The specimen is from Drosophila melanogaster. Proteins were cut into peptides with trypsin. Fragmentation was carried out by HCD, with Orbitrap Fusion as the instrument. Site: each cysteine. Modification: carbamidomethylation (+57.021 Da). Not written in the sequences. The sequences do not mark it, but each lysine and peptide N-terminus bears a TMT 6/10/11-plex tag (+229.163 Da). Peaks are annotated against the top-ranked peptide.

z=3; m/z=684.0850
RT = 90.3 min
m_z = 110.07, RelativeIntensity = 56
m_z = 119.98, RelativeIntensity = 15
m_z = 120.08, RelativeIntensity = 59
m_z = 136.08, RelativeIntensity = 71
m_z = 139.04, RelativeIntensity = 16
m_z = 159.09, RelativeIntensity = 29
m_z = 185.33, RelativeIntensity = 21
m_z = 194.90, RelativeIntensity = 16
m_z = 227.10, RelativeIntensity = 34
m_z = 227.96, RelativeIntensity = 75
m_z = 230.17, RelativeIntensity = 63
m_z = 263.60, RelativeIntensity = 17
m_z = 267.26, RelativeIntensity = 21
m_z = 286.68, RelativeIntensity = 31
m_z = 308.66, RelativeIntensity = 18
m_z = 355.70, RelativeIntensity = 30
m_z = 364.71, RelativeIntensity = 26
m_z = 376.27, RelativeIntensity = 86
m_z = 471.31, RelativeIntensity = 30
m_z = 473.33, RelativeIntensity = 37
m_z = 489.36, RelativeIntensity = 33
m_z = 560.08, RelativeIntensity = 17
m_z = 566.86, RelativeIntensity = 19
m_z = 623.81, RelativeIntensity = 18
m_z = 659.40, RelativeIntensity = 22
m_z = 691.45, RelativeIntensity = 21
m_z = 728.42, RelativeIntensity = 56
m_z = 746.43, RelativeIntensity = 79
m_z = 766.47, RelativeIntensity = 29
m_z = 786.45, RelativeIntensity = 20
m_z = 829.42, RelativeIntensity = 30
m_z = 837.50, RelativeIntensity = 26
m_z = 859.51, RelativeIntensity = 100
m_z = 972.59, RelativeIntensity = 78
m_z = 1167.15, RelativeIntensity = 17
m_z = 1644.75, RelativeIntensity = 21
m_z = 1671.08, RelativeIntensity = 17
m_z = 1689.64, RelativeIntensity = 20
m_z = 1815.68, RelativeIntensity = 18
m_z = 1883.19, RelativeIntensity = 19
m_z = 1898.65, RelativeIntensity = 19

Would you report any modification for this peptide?
Modifications to report: none.

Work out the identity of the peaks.
m/z 376.27: y1 +K
m/z 489.36: y2 +I
m/z 766.47: y4 +NY
m/z 837.50: y5 +A
m/z 471.31: b3 +AGI
m/z 746.43: b6 +TSS
m/z 859.51: b7 +L
m/z 972.59: b8 +L
m/z 728.42: b6-H2O
m/z 136.08: Y immonium
m/z 230.17: tag ion

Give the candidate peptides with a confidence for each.
#1 AGITSSLLLQANYIK: high

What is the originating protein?
Apolipophorins (apolpp, Q9V496), residues 211 to 225 (shared; other genes: 1).

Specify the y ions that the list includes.
y1, y2, y4 and y5.